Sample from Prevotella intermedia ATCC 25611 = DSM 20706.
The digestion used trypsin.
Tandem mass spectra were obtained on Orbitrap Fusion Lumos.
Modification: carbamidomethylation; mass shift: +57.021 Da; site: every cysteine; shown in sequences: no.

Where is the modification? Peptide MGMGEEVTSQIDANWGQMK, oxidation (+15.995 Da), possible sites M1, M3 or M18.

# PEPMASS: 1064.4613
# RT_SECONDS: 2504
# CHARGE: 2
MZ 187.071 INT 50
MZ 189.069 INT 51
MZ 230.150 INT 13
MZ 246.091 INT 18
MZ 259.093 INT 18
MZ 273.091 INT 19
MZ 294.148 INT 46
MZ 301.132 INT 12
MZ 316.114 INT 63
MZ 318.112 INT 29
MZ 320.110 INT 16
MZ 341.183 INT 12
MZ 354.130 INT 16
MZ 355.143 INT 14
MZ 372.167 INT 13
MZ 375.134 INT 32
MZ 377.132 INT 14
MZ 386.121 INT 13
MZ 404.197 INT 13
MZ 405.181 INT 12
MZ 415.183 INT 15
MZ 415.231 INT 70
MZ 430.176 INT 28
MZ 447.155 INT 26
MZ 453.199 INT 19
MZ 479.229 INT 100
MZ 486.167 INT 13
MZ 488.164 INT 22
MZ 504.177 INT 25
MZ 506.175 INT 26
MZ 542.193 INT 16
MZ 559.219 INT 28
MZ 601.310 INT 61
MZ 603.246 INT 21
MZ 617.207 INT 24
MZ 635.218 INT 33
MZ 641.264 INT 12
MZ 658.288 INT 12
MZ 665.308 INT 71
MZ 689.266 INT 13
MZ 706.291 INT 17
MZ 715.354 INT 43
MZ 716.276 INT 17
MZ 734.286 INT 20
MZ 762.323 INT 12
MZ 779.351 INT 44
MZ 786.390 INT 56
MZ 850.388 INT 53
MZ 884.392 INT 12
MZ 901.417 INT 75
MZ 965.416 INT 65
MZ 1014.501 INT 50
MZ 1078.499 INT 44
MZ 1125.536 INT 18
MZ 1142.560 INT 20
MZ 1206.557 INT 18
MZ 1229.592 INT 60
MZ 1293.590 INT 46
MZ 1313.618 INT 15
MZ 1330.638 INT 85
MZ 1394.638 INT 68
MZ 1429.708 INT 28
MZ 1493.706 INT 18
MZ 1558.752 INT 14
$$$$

Ion evidence (y4 at 479.229, y5 at 665.308 and y12 at 1394.638) fits M18, not M3. Putting the modification on M18 matches y4 at 479.229, y5 at 665.308 and y12 at 1394.638; putting it on M1 does not. The modification is placed on M18, which gives MGMGEEVTSQIDANWGQM[Oxidation]K.

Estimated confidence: 99%
Fragment ions: 294.148 [y2] | 479.229 [y4] | 665.308 [y5] | 779.351 [y6] | 850.388 [y7] | 965.416 [y8] | 1078.499 [y9] | 1206.557 [y10] | 1293.590 [y11] | 1394.638 [y12] | 1493.706 [y13] | 189.069 [b2] | 320.110 [b3] | 377.132 [b4] | 506.175 [b5] | 635.218 [b6] | 734.286 [b7] | 230.150 [y2-64] | 404.197 [y3-18] | 405.181 [y3-17] | 415.231 [y4-64] | 601.310 [y5-64] | 715.354 [y6-64] | 762.323 [y6-17] | 786.390 [y7-64] | 901.417 [y8-64] | 1014.501 [y9-64] | 1142.560 [y10-64] | 1229.592 [y11-64] | 1330.638 [y12-64] | 1429.708 [y13-64] | 1558.752 [y14-64] | 488.164 [b5-18] | 617.207 [b6-18] | 716.276 [b7-18] | 706.291 [a7] | 187.071 [internal GE] | 246.091 [internal GMG] | 259.093 [internal EE] | 301.132 [internal NW] | 316.114 [internal GEE] | 318.112 [internal MGE] | 372.167 [internal ANW] | 375.134 [internal GMGE] | 415.183 [internal GEEV] | 447.155 [internal MGEE]